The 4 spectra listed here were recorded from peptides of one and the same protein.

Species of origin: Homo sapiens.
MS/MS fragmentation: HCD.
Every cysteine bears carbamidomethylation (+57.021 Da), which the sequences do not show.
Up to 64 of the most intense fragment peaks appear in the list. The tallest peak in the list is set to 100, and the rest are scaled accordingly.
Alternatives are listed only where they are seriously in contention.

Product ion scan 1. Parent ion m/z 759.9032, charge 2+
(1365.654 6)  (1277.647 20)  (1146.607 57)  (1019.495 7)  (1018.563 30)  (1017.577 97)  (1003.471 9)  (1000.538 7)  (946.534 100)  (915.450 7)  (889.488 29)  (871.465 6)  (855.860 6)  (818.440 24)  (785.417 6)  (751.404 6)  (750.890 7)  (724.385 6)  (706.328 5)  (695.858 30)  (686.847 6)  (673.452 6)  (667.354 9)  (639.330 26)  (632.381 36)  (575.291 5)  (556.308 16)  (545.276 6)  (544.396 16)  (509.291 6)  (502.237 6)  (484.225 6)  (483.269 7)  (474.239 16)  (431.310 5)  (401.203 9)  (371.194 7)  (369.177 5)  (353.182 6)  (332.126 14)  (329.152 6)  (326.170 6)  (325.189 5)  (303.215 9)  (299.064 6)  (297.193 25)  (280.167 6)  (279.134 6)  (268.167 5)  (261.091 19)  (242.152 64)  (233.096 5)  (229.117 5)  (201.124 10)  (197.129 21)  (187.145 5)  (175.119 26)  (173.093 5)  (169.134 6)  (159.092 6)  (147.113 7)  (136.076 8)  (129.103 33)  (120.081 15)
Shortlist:
#1 AGLMEAGESELKRK - 0.99
Annotated peaks: 946.534 y8, 1017.577 y9, 242.152 b3, 1146.607 y10, 129.103 y1-18, 639.330 y11^2, 1277.647 y11, 261.091 int ME, 544.396 y4, 474.239 a5, 332.126 int MEA, 303.215 y2, 147.113 y1, 1000.538 y9-17, 750.890 precursor-18^2, 724.385 y13^2, 686.847 b13^2, 484.225 b5-18, 509.291 y9^2, 502.237 b5, 431.310 y3, 233.096 int ME-28

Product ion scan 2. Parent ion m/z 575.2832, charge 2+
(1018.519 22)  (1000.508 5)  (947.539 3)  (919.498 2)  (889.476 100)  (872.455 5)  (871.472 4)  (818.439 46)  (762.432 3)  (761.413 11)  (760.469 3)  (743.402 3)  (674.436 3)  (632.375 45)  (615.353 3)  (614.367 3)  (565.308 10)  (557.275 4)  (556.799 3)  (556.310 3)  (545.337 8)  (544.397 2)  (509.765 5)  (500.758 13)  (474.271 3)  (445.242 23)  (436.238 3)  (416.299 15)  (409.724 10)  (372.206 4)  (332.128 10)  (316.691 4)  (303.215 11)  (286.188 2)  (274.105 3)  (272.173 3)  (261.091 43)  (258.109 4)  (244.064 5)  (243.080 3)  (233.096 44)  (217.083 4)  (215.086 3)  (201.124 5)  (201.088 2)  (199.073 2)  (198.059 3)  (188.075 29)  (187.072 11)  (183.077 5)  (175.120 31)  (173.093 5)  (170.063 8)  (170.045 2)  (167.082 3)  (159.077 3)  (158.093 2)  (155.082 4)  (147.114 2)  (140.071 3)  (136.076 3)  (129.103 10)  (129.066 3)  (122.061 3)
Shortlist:
#1 MEAGESELKR - 0.99
Annotated peaks: 889.476 y8, 818.439 y7, 632.375 y5, 233.096 a2, 261.091 b2, 175.120 y1, 445.242 y8^2, 1018.519 y9, 416.299 y3, 500.758 y9-18^2, 187.072 int GE, 761.413 y6, 303.215 y2, 332.128 b3, 409.724 y7^2, 545.337 y4, 1000.508 y9-18, 173.093 int EA-28, 509.765 y9^2, 183.077 int EA-18, 872.455 y8-17, 217.083 int ES, 258.109 int EAG, 871.472 y8-18, 372.206 y6-18^2, 316.691 y5^2, 243.080 b2-18, 436.238 y8-18^2, 159.077 int GE-28, 614.367 y5-18, 129.066 int AG, 743.402 y6-18, 615.353 y5-17, 274.105 int GES, 158.093 y1-17, 286.188 y2-17, 199.073 int ES-18, 201.088 int EA

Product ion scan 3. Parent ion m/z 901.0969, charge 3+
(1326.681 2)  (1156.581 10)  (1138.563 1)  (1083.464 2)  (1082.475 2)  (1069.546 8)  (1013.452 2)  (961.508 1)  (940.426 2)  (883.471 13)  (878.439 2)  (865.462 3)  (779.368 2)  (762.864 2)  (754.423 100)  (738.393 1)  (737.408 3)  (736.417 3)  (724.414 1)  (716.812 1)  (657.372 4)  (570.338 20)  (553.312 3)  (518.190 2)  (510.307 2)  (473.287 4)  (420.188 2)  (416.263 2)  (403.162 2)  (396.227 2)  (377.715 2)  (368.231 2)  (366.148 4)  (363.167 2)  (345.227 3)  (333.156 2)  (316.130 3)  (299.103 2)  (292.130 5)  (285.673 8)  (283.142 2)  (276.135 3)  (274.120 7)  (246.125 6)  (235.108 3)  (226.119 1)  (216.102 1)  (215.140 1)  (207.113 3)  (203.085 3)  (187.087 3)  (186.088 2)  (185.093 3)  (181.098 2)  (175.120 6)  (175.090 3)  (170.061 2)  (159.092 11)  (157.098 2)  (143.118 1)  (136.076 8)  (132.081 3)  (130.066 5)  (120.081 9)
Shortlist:
#1 MAYQGSDFLSFQGISWEPSPGAGIR - 0.99
Annotated peaks: 754.423 y8, 570.338 y6, 883.471 y9, 159.092 W immonium, 1156.581 y11, 120.081 F immonium, 1069.546 y10, 136.076 Y immonium, 285.673 y6^2, 274.120 int SW, 246.125 int SW-28, 175.120 y1, 292.130 int YQ, 473.287 y5, 657.372 y7, 366.148 b3, 207.113 int AY-28, 276.135 int FQ, 865.462 y9-18, 345.227 y3, 235.108 int AY, 736.417 y8-18, 316.130 int WE, 553.312 y6-17, 203.085 b2, 185.093 int PS, 175.090 a2, 377.715 y8^2, 396.227 int PGAGI, 403.162 int SWE, 1082.475 b10-18, 420.188 int AYQG, 363.167 int AYQ, 157.098 int PS-28, 1326.681 y13, 333.156 int FQG, 416.263 y4, 186.088 int QG, 283.142 int PGAG, 1013.452 b9, 226.119 int PGA, 1138.563 y11-18

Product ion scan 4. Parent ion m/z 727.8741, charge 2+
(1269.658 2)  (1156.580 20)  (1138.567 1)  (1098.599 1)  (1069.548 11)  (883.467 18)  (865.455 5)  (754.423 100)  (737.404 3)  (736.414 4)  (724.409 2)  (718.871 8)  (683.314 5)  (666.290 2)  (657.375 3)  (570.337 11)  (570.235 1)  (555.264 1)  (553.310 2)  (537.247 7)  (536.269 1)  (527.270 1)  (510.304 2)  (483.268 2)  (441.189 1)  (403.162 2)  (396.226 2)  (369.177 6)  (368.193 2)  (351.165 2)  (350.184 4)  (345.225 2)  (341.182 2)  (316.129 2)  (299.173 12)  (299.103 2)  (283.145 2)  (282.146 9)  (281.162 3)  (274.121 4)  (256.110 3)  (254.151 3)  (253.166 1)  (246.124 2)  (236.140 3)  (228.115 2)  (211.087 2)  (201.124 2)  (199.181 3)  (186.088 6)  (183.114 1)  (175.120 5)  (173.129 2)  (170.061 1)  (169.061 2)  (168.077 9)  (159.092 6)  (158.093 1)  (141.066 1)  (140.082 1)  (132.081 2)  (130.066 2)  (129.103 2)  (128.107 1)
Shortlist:
#1 QGISWEPSPGAGIR - 0.99
Annotated peaks: 754.423 y8, 1156.580 y11, 883.467 y9, 299.173 b3, 570.337 y6, 1069.548 y10, 282.146 b3-17, 168.077 b2-18, 718.871 precursor-18^2, 369.177 b4-17, 186.088 b2, 159.092 W immonium, 683.314 b6-18, 865.455 y9-18, 175.120 y1, 736.414 y8-18, 274.121 int SW, 256.110 int SW-18, 281.162 b3-18, 657.375 y7, 737.404 y8-17, 316.129 int WE, 201.124 int IS, 169.061 b2-17, 246.124 int SW-28, 368.193 b4-18, 173.129 int IS-28, 345.225 y3, 553.310 y6-17, 1269.658 y12, 396.226 int PGAGI, 403.162 int SWE, 183.114 int IS-18, 158.093 a2, 1138.567 y11-18, 555.264 b5-17

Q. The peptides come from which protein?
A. T-cell surface glycoprotein CD1e, membrane-associated (CD1E, P15812).

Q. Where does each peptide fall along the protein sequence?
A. MAYQGSDFLSFQGISWEPSPGAGIR (140-164), QGISWEPSPGAGIR (151-164), AGLMEAGESELKRK (195-208), MEAGESELKR (198-207).

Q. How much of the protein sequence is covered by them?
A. That is 39 of 388 residues, so 10%.